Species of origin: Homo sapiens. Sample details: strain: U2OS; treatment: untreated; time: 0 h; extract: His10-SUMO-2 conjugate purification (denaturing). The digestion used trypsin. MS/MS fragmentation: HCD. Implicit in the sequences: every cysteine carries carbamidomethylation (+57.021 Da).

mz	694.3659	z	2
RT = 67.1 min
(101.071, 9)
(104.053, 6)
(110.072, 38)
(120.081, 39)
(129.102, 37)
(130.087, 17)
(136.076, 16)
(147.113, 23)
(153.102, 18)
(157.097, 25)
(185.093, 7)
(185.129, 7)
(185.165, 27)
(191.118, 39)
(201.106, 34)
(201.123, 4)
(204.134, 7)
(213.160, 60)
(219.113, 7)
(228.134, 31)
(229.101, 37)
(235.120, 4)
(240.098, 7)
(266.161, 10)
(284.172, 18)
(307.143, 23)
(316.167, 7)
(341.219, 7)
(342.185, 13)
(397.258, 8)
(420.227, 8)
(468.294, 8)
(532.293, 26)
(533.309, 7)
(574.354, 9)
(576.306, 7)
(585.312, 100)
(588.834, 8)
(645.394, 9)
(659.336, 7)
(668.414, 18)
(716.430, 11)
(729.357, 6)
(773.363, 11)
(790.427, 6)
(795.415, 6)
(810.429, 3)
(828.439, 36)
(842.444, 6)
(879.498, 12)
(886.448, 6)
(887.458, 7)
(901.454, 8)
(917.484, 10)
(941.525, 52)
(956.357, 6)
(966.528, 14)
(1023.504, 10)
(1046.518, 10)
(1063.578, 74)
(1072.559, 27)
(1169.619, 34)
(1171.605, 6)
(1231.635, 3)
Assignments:
m/z 585.31: y10^2
m/z 941.53: y8
m/z 120.08: imm. F
m/z 191.12: a2
m/z 110.07: imm. H
m/z 229.10: PM internal
m/z 129.10: y1-H2O
m/z 828.44: y7
m/z 1169.62: y10
m/z 201.11: b2-H2O
m/z 1072.56: y9
m/z 147.11: y1
m/z 668.41: y6
m/z 284.17: y2
m/z 130.09: y1-NH3
m/z 342.19: PML internal
m/z 266.16: y2-H2O
m/z 468.29: y4
m/z 397.26: y3
m/z 219.11: b2
m/z 316.17: b3
m/z 576.31: y10-H2O^2
m/z 185.13: LA internal
m/z 104.05: imm. M
m/z 201.12: SL internal
m/z 810.43: y7-H2O
Proposed peptide: AFPMLCSLALHK
Certainty: 99%
Mods: only the fixed ones
Molecular formula: C63H102N16O15S2
Monoisotopic mass: 1386.7152 Da
Matched intensity: 54%
Species: Homo sapiens
Measured neutral mass: 1386.717 Da